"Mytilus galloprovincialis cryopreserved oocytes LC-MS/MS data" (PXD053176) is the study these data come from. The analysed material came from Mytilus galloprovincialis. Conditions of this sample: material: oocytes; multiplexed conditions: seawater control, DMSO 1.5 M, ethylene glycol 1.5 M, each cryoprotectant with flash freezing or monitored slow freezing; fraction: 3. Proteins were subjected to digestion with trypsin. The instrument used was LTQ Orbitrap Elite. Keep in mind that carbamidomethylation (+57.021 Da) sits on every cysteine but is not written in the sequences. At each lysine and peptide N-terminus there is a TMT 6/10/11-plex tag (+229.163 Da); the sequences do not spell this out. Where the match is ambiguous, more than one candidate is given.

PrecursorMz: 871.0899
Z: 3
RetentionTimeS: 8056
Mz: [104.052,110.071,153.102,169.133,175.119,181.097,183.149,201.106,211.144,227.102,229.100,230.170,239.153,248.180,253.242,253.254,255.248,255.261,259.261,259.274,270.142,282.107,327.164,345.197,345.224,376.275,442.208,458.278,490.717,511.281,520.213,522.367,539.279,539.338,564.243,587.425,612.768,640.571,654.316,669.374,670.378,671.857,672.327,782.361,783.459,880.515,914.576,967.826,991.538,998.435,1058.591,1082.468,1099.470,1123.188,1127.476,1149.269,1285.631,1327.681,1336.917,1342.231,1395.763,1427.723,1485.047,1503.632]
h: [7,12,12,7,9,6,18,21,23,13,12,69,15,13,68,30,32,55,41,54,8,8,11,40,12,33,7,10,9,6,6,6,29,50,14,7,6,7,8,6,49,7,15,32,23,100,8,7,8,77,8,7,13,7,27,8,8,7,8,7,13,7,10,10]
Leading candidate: N(deam)GHNETDEPMFTQPLMYK (confident)
Modified residues: deamidation on N1
Molecular formula: C109[13C]8H177N25[15N]2O36S2
Monoisotopic mass: 2610.2500 Da
Mass error: -0.8 ppm
Precursor neutral mass: 2610.248 Da
What each peak is: 104.052 imm. M, 110.071 imm. H, 183.149 internal-PL-CO, 201.106 internal-PM-CO, 211.144 internal-PL, 227.102 internal-EP, 229.100 internal-PM, 230.170 cleaved tag, 270.142 b3^2, 327.164 b4^2, 345.197 b1, 376.275 y1, 442.208 b6^2, 490.717 b7-H2O^2, 511.281 a3, 539.279 b3, 539.338 y2, 564.243 b8^2, 612.768 b9^2, 670.378 y3, 782.361 b5, 783.459 y4, 880.515 y5, 991.538 y6-NH3, 998.435 b7, 1127.476 b8